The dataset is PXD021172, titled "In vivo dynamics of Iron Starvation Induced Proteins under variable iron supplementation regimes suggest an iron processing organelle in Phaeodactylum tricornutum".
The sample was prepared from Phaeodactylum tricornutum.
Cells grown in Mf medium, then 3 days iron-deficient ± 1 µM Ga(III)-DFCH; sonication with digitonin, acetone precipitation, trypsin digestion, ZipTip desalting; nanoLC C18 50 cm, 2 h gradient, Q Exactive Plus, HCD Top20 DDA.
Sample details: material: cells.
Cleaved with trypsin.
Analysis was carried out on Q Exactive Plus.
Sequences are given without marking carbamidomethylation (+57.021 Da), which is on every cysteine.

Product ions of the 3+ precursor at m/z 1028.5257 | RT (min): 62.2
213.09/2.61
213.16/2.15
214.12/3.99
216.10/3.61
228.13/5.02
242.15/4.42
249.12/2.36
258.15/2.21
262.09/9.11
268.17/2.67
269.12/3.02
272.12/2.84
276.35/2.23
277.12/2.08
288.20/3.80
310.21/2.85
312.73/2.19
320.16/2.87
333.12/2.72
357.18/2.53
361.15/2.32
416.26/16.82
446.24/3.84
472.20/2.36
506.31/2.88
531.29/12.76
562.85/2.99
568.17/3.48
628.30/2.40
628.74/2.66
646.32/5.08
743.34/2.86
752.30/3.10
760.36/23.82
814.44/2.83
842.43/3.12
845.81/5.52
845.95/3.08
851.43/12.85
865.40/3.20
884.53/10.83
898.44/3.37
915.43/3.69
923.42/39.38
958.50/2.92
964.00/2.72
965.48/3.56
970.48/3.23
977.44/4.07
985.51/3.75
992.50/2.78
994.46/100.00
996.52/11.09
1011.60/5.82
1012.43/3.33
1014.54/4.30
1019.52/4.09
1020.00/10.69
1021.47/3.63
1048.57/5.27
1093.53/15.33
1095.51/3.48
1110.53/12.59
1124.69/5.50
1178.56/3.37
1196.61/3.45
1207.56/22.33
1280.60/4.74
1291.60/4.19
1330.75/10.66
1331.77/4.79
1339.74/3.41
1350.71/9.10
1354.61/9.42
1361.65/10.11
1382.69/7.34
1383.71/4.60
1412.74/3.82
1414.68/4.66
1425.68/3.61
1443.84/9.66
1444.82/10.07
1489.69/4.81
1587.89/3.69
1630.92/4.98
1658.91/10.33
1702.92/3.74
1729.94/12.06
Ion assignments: 288.20 is y2, 416.26 is y3, 531.29 is y4, 646.32 is y5, 760.36 is y6, 923.42 is y7, 994.46 is y8, 1093.53 is y9, 1207.56 is y10, 1354.61 is y11, 1178.56 is y21++, 1382.69 is y25++, 320.16 is b3, 884.53 is b8, 1330.75 is b12, 1443.84 is b13, 1587.89 is b15, 1658.91 is b16, 1729.94 is b17, 628.30 is y5-H2O, 743.34 is y6-NH3, 977.44 is y8-NH3, 1489.69 is y14-CH4SO, 1350.71 is y25-CH4SO++, 1630.92 is a16, 213.16 is int(VL), 214.12 is int(NV), 216.10 is int(SGA), 242.15 is int(QL), 258.15 is int(LSG), 262.09 is int(M[Oxidation]N), 310.21 is int(PVL), 333.12 is int(AM[Oxidation]N), 357.18 is int(DQL), 361.15 is int(M[Oxidation]NV)
First choice: VGYPVLVRPSYVLSGAAM[Oxidation]NVAYNDDQLR
Match confidence: near certain
Not ruled out: none
Formula: C137H215N37O42S
Intensity explained: 62%
Bond coverage: 17 of 27
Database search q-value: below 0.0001
From protein: Carbamoyl phosphate synthase arginine-specific large chain (PHATRDRAFT_24195, B7GEG8)
Position in protein: 1075-1102
Species: Phaeodactylum tricornutum
Neutral mass: 3082.555 Da
Order taken from the database: V1-Y3, P4-V7, P9-V12, S14-G15, L27-R28